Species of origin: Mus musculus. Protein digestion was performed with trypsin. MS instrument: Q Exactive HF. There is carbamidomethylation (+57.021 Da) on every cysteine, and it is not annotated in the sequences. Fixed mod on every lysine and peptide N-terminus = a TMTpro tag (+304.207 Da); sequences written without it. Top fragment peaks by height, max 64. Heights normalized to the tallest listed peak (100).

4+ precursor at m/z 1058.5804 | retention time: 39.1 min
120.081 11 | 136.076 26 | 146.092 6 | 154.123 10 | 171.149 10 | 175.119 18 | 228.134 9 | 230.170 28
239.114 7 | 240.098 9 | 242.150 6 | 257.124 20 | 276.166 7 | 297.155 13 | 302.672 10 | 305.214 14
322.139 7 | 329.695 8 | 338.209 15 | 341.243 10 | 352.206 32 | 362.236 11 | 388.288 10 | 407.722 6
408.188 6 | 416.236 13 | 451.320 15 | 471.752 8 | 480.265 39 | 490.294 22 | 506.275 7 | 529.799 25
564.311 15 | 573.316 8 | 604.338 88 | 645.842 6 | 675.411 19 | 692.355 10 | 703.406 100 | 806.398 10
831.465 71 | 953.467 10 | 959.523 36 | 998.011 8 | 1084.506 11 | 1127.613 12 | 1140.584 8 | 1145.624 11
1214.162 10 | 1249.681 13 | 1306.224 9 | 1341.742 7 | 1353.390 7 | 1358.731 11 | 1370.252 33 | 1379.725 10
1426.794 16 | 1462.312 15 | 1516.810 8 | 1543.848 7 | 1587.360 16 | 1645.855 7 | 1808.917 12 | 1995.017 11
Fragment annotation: 175.119 y1 +R, 276.166 y2 +T, 506.275 y4 +MV, 692.355 y5 +W, 806.398 y6 +N, 953.467 y7 +F, 1084.506 y8 +M, 1516.810 y9 +K, 1645.855 y10 +E, 1808.917 y11 +Y, 1995.017 y13 +SV, 998.011 y13^2, 1214.162 y14^2 +K, 1249.681 y15^2 +A, 1306.224 y16^2 +L, 1341.742 y17^2 +A, 1370.252 y18^2 +G, 1426.794 y19^2 +I, 1462.312 y20^2 +A, 1543.848 y21^2 +Y, 1587.360 y22^2 +S, 362.236 b1 +G, 490.294 b2 +Q, 604.338 b3 +N, 703.406 b4 +V, 831.465 b5 +Q, 959.523 b6 +Q, 1145.624 b8 +VS, 1379.725 b10 +YA, 1127.613 b8-H2O, 675.411 a4, 228.134 internal-VQ, 242.150 internal-AIG, 257.124 internal-QQ, 322.139 internal-SYA, 120.081 imm F, 136.076 imm Y, 305.214 whole tag
Likeliest peptide: GQNVQQVSYAIGALAKSVYEKMFNWMVTR
Confidence: high, 99%
Modified residues: only the fixed ones
Calculated mass: 4230.2904 Da
Cleavages seen: 26 of 28
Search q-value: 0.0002
Protein: Myosin-7 (Myh7, Q91Z83)
Residues: 414-442
Protein's organism: Mus musculus
Precursor neutral mass: 4230.292 Da
Residues whose order the peaks leave open: S17-V18, M26-V27